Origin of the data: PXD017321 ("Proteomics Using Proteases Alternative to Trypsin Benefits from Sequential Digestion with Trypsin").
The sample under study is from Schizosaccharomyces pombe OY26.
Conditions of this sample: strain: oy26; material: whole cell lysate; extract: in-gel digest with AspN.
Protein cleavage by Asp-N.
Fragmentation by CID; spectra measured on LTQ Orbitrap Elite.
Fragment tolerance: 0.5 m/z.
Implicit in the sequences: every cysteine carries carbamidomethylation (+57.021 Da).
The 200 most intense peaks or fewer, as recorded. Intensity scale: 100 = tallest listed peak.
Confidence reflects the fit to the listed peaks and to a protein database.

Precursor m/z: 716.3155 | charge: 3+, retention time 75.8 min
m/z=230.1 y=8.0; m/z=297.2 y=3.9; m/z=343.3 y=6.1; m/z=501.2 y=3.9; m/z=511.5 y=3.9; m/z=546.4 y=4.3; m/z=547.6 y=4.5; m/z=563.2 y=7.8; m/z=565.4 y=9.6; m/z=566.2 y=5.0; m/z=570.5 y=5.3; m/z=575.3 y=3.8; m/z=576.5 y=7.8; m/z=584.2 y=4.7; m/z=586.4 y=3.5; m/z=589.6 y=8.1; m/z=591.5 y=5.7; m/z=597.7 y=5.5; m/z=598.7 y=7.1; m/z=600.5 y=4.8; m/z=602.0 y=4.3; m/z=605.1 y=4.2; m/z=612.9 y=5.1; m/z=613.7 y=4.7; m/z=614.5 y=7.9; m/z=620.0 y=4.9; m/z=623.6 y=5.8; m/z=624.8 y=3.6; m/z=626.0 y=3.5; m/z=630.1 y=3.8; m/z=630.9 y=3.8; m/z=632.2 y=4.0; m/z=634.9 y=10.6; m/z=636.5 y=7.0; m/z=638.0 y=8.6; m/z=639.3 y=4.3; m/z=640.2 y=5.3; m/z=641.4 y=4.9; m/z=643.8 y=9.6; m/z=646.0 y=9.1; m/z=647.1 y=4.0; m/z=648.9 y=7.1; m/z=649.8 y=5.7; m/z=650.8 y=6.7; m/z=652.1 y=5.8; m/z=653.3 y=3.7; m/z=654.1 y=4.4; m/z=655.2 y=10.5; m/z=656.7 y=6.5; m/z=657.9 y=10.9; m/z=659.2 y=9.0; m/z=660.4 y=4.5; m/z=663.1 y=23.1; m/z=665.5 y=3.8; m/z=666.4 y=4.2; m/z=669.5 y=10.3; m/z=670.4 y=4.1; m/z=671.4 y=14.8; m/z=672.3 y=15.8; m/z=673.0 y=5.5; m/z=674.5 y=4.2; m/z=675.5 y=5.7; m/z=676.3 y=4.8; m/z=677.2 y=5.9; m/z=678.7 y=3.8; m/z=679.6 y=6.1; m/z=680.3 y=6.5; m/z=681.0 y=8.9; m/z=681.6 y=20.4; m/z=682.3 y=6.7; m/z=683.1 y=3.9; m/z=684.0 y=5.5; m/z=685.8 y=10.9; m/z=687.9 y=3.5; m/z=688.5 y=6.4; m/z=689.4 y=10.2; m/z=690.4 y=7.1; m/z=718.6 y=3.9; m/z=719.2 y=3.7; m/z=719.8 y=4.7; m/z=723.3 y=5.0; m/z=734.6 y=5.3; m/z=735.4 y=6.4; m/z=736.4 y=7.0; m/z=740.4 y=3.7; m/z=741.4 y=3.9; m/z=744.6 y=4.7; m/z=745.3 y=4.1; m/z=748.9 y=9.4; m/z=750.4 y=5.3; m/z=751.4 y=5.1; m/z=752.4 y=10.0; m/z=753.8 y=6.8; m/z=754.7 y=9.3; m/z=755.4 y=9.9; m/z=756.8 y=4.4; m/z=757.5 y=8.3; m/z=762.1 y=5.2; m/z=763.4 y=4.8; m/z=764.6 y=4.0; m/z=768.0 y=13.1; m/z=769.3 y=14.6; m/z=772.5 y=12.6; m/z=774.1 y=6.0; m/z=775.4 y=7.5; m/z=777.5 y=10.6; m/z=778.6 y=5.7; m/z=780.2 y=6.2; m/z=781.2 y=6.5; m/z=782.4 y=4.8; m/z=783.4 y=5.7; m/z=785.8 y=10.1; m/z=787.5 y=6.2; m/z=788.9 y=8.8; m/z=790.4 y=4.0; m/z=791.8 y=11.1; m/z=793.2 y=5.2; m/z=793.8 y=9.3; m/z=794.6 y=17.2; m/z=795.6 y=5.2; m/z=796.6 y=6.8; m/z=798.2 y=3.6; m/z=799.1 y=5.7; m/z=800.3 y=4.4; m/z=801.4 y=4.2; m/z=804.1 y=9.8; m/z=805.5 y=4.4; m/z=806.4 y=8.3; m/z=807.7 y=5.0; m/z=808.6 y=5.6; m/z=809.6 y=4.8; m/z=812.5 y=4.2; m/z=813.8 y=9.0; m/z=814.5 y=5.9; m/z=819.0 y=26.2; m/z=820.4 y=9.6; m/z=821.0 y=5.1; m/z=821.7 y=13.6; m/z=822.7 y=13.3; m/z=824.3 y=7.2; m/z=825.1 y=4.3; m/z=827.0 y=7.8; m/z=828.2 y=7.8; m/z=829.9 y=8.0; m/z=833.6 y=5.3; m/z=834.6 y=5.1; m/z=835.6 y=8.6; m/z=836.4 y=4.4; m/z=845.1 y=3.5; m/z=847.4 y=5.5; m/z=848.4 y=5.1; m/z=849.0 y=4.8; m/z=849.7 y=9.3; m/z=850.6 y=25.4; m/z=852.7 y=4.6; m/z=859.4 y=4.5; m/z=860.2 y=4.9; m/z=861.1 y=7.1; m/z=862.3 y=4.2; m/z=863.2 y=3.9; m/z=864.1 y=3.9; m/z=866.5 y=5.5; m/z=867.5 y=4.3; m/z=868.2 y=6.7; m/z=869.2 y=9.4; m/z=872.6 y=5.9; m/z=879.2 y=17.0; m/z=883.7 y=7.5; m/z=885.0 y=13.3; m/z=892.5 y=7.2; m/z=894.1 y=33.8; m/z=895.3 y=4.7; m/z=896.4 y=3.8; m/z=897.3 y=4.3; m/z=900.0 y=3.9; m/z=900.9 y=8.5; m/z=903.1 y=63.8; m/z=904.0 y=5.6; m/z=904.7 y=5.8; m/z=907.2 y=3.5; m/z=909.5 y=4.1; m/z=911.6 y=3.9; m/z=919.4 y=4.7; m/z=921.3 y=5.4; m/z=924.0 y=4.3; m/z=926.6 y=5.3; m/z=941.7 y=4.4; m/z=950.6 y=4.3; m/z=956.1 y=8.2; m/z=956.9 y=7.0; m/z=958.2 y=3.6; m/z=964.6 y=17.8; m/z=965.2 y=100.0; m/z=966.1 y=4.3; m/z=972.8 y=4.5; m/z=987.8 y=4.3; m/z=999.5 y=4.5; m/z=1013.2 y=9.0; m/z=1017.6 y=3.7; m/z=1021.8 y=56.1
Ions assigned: 565.4 (y5+); 879.2 (y8+); 819.0 (y15++); 903.1 (y17++); 230.1 (b2+); 639.3 (b6+); 752.4 (b7+); 866.5 (b9+); 634.9 (b12++); 791.8 (b15++); 820.4 (b16++); 965.2 (b18++); 1021.8 (b19++); 894.1 (y17-H2O++)
Likeliest peptide: DNLPAKLGGNCQCPGGCELS (confidence 0.99)
Precursor mass error: +0.2 ppm | Backbone bonds with an ion: 11 of 19 | Protein: Sec14 cytosolic factor (sec14, Q10137) | Position in protein: 253-272 | Protein's organism: Schizosaccharomyces pombe | Neutral mass: 2145.925 Da | Residues the ladder does not order: D1-N2, P4-A5, N10-Q12, C13-G15, C17-E18